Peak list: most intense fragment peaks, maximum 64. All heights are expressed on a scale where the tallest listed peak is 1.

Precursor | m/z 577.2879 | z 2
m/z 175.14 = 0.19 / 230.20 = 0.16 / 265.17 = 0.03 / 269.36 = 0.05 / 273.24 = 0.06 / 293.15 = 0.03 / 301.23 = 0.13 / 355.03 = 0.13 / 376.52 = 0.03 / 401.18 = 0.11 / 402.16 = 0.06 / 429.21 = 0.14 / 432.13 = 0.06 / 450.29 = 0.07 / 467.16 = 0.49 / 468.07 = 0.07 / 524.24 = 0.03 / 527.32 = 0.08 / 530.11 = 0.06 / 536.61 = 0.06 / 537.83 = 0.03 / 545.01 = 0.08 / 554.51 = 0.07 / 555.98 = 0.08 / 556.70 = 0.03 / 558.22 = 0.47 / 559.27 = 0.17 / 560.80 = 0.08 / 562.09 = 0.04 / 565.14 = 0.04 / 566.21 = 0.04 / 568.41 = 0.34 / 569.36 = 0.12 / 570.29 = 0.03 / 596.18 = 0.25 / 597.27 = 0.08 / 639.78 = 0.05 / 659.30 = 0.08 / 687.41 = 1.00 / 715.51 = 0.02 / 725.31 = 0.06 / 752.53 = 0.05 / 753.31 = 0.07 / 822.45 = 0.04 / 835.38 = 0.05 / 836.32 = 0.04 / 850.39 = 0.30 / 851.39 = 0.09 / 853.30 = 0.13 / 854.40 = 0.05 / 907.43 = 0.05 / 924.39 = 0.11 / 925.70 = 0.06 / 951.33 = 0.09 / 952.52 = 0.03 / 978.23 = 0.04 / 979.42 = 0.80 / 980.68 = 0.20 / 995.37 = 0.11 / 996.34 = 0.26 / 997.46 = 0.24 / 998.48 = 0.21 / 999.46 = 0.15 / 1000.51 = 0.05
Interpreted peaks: 175.14 [y1] | 467.16 [y3] | 596.18 [y4] | 725.31 [y5] | 853.30 [y6] | 301.23 [b1] | 429.21 [b2] | 558.22 [b3] | 687.41 [b4] | 850.39 [b5] | 979.42 [b6] | 835.38 [y6-H2O] | 273.24 [a1] | 401.18 [a2] | 659.30 [a4] | 568.41 [p-H2O^2+] | 468.07 [y3 isotope] | 559.27 [b3 isotope] | 597.27 [y4 isotope] | 851.39 [b5 isotope] | 854.40 [y6 isotope]
Sequences that fit:
#1 (+229.16)-AQEEYER (confident, 99%)
PTMs: a TMT 6/10/11-plex tag on the N-terminus
Elemental formula: C46[13C]4H77N12[15N]O18
Calculated monoisotopic mass: 1152.5614 Da
Error: -0.1 ppm
Matched intensity: 60%
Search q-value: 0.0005
Neutral mass: 1152.561 Da
Residues the ladder does not order: none

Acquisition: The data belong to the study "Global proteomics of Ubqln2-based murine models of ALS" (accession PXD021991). Species in the dataset: Homo sapiens and Mus musculus. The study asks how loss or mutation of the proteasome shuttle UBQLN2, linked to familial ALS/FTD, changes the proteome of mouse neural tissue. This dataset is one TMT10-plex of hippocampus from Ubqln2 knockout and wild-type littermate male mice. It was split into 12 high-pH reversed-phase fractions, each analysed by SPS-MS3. Sample conditions: material: hippocampus; tmt channels: Ubqln2 knockout and wild type littermates mixed; method: TMT10-plex SPS-MS3, Orbitrap Fusion; fraction: 4. Proteolytic enzyme: trypsin. Dissociation method: CID. Fragment m/z values are accurate only to about 0.5.